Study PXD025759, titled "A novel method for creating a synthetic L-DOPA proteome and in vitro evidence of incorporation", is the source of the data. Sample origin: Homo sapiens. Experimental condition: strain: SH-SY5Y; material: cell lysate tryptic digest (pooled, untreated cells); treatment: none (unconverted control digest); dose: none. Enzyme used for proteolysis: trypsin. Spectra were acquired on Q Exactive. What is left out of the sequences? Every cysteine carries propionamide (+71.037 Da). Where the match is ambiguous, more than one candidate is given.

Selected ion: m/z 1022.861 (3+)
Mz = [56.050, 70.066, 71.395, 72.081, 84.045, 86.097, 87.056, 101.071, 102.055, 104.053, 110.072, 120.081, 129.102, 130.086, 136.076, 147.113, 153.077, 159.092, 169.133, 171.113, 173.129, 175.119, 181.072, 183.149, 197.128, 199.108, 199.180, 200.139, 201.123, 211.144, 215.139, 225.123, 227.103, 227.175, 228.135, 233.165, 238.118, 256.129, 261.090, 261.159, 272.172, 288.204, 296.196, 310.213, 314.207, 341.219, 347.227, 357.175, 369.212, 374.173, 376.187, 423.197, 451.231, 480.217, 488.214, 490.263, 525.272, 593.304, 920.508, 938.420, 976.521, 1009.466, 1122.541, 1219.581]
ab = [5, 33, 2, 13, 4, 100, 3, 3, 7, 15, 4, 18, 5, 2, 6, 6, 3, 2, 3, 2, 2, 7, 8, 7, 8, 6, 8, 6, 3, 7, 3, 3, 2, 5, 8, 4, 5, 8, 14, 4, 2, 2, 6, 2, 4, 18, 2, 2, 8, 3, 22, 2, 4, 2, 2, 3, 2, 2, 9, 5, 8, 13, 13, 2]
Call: (carb)-HLEGLSEEAIMELNLPTGIPIVYELDK (40%)
Neutral mass: 3065.561 Da
What each peak is: imm. P (70.066), imm. V (72.081), imm. E-H2O (84.045), imm. L/I (86.097), imm. N (87.056), imm. E (102.055), imm. M (104.053), imm. H (110.072), y1-H2O (129.102), y1-NH3 (130.086), imm. Y (136.076), y1 (147.113), a1 (153.077), int GL (171.113), int LS-CO (173.129), b1 (181.072), int LP-CO (183.149), int PT (199.108), int LN-CO (200.139), int LS (201.123), int LP (211.144), int LN (228.135), int PTG-H2O (238.118), int PTG (256.129), int ME (261.090), int PIV (310.213), int LNL (341.219), int ELN (357.175), int LPTG (369.212), int IME (374.173), b3 (423.197), b4 (480.217), int MELN (488.214), b5 (593.304), b8 (938.420), y8 (976.521), b9 (1009.466), b10 (1122.541)